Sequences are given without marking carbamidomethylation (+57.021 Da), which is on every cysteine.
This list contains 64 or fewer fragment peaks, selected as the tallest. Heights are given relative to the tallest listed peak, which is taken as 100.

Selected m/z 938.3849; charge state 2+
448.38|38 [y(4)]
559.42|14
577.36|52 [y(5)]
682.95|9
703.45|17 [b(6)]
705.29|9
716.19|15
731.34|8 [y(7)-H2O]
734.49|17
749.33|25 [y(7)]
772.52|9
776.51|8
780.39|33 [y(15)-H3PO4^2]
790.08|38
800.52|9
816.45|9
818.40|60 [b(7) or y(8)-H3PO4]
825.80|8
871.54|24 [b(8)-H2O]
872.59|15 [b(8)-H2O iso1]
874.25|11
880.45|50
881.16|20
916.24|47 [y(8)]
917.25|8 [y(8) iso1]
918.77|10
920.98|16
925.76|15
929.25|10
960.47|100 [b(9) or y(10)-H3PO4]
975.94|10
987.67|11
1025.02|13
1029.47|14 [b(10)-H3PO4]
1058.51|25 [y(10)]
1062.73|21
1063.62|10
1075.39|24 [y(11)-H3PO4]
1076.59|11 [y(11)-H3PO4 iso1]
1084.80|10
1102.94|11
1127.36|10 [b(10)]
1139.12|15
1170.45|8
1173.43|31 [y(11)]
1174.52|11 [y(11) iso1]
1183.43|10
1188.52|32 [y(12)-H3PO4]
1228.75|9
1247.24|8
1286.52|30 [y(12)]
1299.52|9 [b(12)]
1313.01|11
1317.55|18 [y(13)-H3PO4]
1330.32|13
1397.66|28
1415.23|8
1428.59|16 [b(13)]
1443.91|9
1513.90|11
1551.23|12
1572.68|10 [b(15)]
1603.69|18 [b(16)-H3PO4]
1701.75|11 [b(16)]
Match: FAEIELDAAS(+79.97)GDEGSER (99%)
Mods: phosphorylation on S10 | Calculated mass: 1874.7571 Da | Error: -1.0 ppm | Explained intensity: 58% | Cleavages seen: 9 of 16 | Order taken from the database: F1-E5, G11-D12, G14-S15

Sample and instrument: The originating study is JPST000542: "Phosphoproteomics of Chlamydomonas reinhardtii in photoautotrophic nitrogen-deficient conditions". Sample conditions: organism: Chlamydomonas reinhardtii; material: cells; genotype: wild type; medium: photoautotrophic, nitrogen-deficient, air with 5% CO2. Enzymatic digestion was performed using trypsin. Instrument = LTQ Orbitrap. Fragments were measured at unit resolution, so match them within 0.5 m/z.